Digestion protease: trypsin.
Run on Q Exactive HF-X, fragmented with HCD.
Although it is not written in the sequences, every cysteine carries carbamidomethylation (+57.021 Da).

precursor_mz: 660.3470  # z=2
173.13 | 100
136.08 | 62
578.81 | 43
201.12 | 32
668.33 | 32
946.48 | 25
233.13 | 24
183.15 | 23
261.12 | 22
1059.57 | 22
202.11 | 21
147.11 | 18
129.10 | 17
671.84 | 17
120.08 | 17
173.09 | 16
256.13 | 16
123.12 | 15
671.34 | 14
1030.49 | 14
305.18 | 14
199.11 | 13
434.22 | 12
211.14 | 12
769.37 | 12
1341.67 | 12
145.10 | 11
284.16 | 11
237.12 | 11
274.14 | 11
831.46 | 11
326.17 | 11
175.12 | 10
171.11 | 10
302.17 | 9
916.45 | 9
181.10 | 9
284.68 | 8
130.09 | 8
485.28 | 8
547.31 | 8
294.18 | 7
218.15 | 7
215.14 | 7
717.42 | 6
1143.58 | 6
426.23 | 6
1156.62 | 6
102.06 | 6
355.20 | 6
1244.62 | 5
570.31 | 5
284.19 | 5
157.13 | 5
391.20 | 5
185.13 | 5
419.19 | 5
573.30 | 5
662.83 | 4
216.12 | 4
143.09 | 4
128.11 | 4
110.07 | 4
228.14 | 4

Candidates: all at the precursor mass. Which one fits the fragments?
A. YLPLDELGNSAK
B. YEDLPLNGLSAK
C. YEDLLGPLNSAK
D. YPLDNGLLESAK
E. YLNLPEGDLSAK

Answer: D

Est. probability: 0.99
Ions assigned: imm. E = 102.06, y1-H2O+ = 129.10, y1-NH3+ = 130.09, imm. Y = 136.08, y1+ = 147.11, y2-NH3+ = 201.12, y2+ = 218.15, a2+ = 233.13, b2+ = 261.12, y3+ = 305.18, internal PLD = 326.17, y4+ = 434.22, y5+ = 547.31, y11++ = 578.81, y7+ = 717.42, y8+ = 831.46, y9+ = 946.48, y10+ = 1059.57, y11+ = 1156.62
Looks chimeric with: SITATYPTLNFTPHQMR (3+, m/z 660.00): y1+ = 175.12, b3+ = 302.17, y5+ = 668.33, y7+ = 916.45, y8+ = 1030.49, y9+ = 1143.58, y10+ = 1244.62, y11+ = 1341.67